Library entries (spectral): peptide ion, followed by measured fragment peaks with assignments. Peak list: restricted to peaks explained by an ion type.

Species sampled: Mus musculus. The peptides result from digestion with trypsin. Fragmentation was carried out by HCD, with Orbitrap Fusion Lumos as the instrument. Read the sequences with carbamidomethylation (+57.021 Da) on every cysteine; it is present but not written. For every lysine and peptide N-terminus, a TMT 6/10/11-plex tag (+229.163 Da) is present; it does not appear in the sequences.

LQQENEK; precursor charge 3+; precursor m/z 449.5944
230.170[100.0] (whole tag),
315.259[22.3] (a1),
343.254[74.7] (b1),
376.276[95.8] (y1),
443.317[13.1] (a2),
454.286[9.4] (b2-NH3),
471.313[72.9] (b2),
487.307[15.6] (y2-H2O),
505.318[27.4] (y2),
571.376[14.2] (a3),
582.345[5.6] (b3-NH3),
599.371[31.0] (b3),
602.335[14.7] (y3-NH3),
619.361[26.5] (y3),
700.419[5.2] (a4),
728.414[8.9] (b4)
Match confidence: 98%

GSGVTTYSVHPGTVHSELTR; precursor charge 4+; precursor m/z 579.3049
136.075[45.4] (immonium Y),
155.081[6.1] (internal-PG),
175.119[10.8] (y1),
230.170[5.8] (whole tag),
235.119[14.0] (internal-HP),
237.134[11.8] (internal-VH),
238.118[8.0] (internal-PGT-H2O),
256.129[10.8] (internal-PGT),
306.156[10.9] (internal-SVH-H2O),
324.166[12.2] (internal-SVH),
362.690[4.8] (y6-H2O 2+),
371.696[13.1] (y6 2+),
374.223[9.3] (b2),
389.251[15.4] (y3),
403.250[8.1] (a3),
431.245[73.5] (b3),
492.257[8.7] (internal-PGTVH),
500.264[5.7] (y9 2+),
502.319[37.4] (a4),
518.293[12.1] (y4),
530.314[66.4] (b4),
539.785[10.9] (y10-H2O 2+),
548.791[25.9] (y10 2+),
549.292[30.0] (y10 2+ 13C),
603.366[5.7] (a5),
605.325[67.9] (y5),
608.315[13.8] (y11-H2O 2+),
608.816[18.7] (y11-H2O 2+ 13C),
613.350[28.9] (b5-H2O),
631.361[33.4] (b5),
704.413[7.0] (a6),
714.398[21.7] (b6-H2O),
728.376[5.0] (b13-H2O 2+),
732.409[34.3] (b6),
742.384[40.9] (y6),
841.452[8.9] (y7),
895.472[11.0] (b7),
942.499[11.0] (y8),
964.493[19.4] (b8-H2O),
982.504[25.8] (b8),
999.521[25.0] (y9),
1063.560[8.8] (b9-H2O),
1078.563[9.9] (y10-H2O),
1079.559[11.3] (y10-H2O 13C),
1081.570[15.6] (b9),
1096.574[100.0] (y10),
1233.632[5.1] (y11),
1234.635[6.0] (y11 13C)
Match confidence: 99%

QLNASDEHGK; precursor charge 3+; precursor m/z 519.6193
230.170[32.3] (whole tag),
249.098[6.8] (internal-EH-H2O),
267.108[5.6] (internal-EH),
285.682[34.4] (y3 2+),
341.197[7.3] (y4-H2O 2+),
358.229[25.1] (b1),
376.276[90.6] (y1),
433.297[100.0] (y2),
471.313[14.1] (b2),
570.356[19.6] (y3),
585.356[24.2] (b3),
656.392[14.0] (b4),
681.388[4.8] (y4-H2O),
858.450[34.4] (b6),
987.494[13.8] (b7)
Match confidence: 99%